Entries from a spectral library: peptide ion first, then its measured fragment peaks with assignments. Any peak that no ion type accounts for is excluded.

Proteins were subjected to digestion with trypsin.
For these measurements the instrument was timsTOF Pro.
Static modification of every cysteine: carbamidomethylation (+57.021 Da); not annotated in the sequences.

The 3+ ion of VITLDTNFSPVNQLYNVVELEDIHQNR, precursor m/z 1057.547
296.195 (2) "b3-H2O"
314.206 (3) "b3"
409.279 (2) "b4-H2O"
417.218 (1) "y3"
427.290 (2) "b4"
542.318 (6) "b5"
554.278 (3) "y4"
625.354 (2) "b6-H2O"
643.365 (6) "b6"
667.361 (2) "y5"
739.393 (3) "b7-H2O"
757.408 (5) "b7"
782.391 (2) "y6"
876.478 (1) "a8"
886.461 (4) "b8-H2O"
904.475 (10) "b8"
911.431 (3) "y7"
973.489 (4) "b9-H2O"
991.507 (3) "b9"
1024.515 (3) "y8"
1153.559 (5) "y9"
1252.627 (6) "y10"
1351.698 (2) "y11"
1465.735 (3) "y12"
1628.806 (3) "y13"
1741.883 (2) "y14"
1869.948 (2) "y15"
1918.988 (2) "b17"
1983.995 (7) "y16"
2083.054 (1) "y17"
2163.083 (2) "y18-NH3"
2180.107 (40) "y18"
2250.111 (2) "y19-NH3"
2267.138 (43) "y19"
2396.188 (1) "y20-H2O"
2414.208 (20) "y20"
2511.223 (2) "y21-NH3"
2528.251 (17) "y21"
2612.274 (2) "y22-NH3"
2629.300 (17) "y22"
2726.300 (5) "y23-H2O"
2744.326 (19) "y23"
2839.390 (3) "y24-H2O"
2857.411 (13) "y24"
2940.439 (9) "y25-H2O"
2958.455 (35) "y25"
3071.536 (3) "y26"
3170.608 (100) "precursor"
Estimated probability: 99%